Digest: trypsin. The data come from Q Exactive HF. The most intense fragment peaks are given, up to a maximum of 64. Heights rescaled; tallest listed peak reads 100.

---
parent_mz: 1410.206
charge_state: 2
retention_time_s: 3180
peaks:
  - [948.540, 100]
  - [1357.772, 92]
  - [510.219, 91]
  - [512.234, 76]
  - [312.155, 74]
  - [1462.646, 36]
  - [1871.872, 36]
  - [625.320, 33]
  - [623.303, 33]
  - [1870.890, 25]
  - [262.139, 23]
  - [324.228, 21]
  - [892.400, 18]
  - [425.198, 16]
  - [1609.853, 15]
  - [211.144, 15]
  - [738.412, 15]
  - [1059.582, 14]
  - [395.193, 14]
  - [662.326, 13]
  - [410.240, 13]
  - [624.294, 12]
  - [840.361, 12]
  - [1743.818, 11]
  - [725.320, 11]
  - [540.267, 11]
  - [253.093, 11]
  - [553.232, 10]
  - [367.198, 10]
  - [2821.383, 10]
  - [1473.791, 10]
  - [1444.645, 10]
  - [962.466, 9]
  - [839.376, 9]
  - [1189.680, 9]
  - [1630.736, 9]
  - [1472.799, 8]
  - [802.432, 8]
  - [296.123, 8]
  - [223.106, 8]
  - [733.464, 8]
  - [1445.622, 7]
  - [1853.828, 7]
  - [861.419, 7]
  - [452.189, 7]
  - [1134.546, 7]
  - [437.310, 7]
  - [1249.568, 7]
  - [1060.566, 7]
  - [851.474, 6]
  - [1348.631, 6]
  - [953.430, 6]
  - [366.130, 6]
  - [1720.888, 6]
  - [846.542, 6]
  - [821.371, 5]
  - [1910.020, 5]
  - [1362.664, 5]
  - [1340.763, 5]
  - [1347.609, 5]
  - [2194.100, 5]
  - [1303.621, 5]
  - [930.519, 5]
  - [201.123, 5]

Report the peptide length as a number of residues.
26 residues in total.

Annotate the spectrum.
262.139 y2, 425.198 y3, 512.234 y4, 625.320 y5, 948.540 y8, 1189.680 y10, 1357.772 y12, 1472.799 y13, 1609.853 y14, 296.123 b3, 395.193 b4, 510.219 b5, 623.303 b6, 839.376 b8, 1347.609 b13, 1462.646 b14, 1630.736 b16, 1743.818 b17, 1871.872 b18, 930.519 y8-H2O, 1059.582 y9-NH3, 1720.888 y15-NH3, 821.371 b8-H2O, 892.400 b9-H2O, 1444.645 b14-H2O, 1445.622 b14-NH3, 367.198 a4, 201.123 internal IS, 211.144 internal PL, 253.093 internal HD, 312.155 internal PVD, 324.228 internal PLL, 366.130 internal SYD, 410.240 internal PALQ, 437.310 internal PLLI, 452.189 internal AQHD, 540.267 internal PVDID, 1473.791 y13 13C

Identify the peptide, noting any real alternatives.
#1 (pyro)-QSPVDIDTATAQHDPALQPLLISYDK: very strong

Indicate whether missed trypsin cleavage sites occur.
None present.

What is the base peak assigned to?
The peak at m/z 948.540 comes from y8, that is, the last 8 residues (PLLISYDK), charge 1+.

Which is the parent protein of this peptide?
Carbonic anhydrase 2 (Ca2, P00920), residues 28 to 53 (not unique: other genes encoding it, 1).